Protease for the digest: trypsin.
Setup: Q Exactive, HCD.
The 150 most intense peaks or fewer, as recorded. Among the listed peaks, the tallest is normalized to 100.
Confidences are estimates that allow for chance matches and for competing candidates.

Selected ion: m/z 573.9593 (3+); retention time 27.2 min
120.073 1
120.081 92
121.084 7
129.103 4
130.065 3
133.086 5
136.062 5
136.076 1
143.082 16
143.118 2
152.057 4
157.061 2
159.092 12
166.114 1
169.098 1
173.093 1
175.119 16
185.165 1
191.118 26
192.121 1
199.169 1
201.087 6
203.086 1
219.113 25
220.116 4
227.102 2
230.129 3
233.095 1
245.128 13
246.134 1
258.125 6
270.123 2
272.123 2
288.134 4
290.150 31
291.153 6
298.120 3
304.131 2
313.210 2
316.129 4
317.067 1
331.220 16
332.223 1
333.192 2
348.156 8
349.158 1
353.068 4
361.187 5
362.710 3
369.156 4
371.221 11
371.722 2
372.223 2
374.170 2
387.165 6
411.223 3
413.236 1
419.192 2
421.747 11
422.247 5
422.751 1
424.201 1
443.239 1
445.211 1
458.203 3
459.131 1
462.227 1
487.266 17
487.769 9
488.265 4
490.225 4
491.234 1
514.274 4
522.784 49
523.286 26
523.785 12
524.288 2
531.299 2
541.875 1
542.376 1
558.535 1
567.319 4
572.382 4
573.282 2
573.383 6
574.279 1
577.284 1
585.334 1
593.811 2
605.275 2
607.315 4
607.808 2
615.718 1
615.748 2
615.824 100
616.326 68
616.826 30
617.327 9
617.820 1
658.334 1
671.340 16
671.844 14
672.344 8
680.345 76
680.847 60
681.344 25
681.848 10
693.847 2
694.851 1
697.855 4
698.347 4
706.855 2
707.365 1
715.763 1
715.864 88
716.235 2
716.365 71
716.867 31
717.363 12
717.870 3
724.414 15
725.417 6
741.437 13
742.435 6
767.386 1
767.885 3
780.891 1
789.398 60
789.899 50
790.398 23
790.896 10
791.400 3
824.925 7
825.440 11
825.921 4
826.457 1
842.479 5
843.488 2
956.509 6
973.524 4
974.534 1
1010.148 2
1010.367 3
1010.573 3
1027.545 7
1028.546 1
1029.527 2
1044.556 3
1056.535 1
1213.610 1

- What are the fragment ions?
  175.119 y1+
331.220 y2+
166.114 y2++
531.299 y4+
741.437 y6+
371.221 y6++
842.479 y7+
421.747 y7++
973.524 y8+
487.266 y8++
1044.556 y9+
522.784 y9++
615.824 y10++
680.345 y11++
715.864 y12++
789.398 y13++
143.082 b2+
290.150 b3+
361.187 b4+
490.225 b5+
313.210 y2-H2O+
443.239 y3-NH3+
514.274 y4-NH3+
724.414 y6-NH3+
362.710 y6-NH3++
413.236 y7-NH3++
1213.610 y10-NH3+
607.315 y10-NH3++
671.340 y11-H2O++
706.855 y12-H2O++
780.891 y13-NH3++
333.192 a4+
173.093 int. AE-CO
191.118 int. AF-CO
201.087 int. AE
203.086 int. AM
219.113 int. AF
230.129 int. WA-CO
233.095 int. MT
258.125 int. WA
288.134 int. EW-CO
298.120 int. EW-H2O
304.131 int. AMT
316.129 int. EW
348.156 int. FAE
369.156 int. AEW-H2O
387.165 int. AEW
411.223 int. PLAE
419.192 int. AFAE
458.203 int. AEWA
120.081 imm(F)
159.092 imm(W)
121.084 imm(F) isotope
192.121 int. AF-CO isotope
220.116 int. AF isotope
291.153 b3+ isotope
332.223 y2+ isotope
349.158 int. FAE isotope
371.722 y6++ isotope
372.223 y6++ 2nd isotope
422.247 y7++ isotope
422.751 y7++ 2nd isotope
487.769 y8++ isotope
523.286 y9++ isotope
523.785 y9++ 2nd isotope
524.288 y9++ 3rd isotope
616.326 y10++ isotope
616.826 y10++ 2nd isotope
617.327 y10++ 3rd isotope
671.844 y11-H2O++ isotope
672.344 y11-H2O++ 2nd isotope
680.847 y11++ isotope
681.344 y11++ 2nd isotope
681.848 y11++ 3rd isotope
716.365 y12++ isotope
716.867 y12++ 2nd isotope
717.363 y12++ 3rd isotope
725.417 y6-NH3+ isotope
742.435 y6+ isotope
789.899 y13++ isotope
790.398 y13++ 2nd isotope
790.896 y13++ 3rd isotope
843.488 y7+ isotope
974.534 y8+ isotope

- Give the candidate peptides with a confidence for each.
  AAFAEWAMTPLAERR 0.99

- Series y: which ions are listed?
  y1, y2, y4, y6, y7, y8, y9, y10, y11, y12 and y13.

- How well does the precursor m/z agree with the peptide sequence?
  The deviation from the calculated m/z of 573.9594 is -0.1 ppm.

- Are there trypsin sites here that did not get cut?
  1 (after R14).

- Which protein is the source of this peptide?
  N-succinylglutamate 5-semialdehyde dehydrogenase 1 (astD1, Q9AAL5), residues 37 to 51.